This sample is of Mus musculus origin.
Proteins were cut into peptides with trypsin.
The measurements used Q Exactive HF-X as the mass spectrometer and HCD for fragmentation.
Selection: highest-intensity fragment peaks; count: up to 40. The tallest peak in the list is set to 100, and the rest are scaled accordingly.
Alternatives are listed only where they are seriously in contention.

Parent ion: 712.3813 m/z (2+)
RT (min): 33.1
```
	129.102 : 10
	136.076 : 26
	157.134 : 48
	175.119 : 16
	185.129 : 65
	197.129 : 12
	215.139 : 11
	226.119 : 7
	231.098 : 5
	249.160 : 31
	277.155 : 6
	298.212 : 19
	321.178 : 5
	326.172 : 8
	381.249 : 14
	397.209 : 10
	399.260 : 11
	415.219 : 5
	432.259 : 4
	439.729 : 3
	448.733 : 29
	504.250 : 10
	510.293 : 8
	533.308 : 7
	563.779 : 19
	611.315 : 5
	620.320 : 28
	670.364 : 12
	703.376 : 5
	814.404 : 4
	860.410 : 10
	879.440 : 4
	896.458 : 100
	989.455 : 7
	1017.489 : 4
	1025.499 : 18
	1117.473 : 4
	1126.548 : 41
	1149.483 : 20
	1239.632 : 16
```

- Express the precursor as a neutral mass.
  The expression (m/z − 1.00728) × 2 evaluates to 1422.748 Da.

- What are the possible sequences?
  AIITEPEHTKER
Confidence: firm, 99%

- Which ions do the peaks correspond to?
  896.458 y7
185.129 b2
157.134 a2
1126.548 y9
448.733 y7++
620.320 y10++
298.212 b3
563.779 y9++
1025.499 y8
175.119 y1
1239.632 y10
381.249 b4-H2O
670.364 y5
197.129 int(IT-H2O)
399.260 b4
215.139 int(IT)
504.250 y8-H2O++
510.293 b5-H2O
533.308 y4
231.098 int(TE)
703.376 precursor-H2O++
611.315 y10-H2O++
879.440 y7-NH3
432.259 y3
439.729 y7-H2O++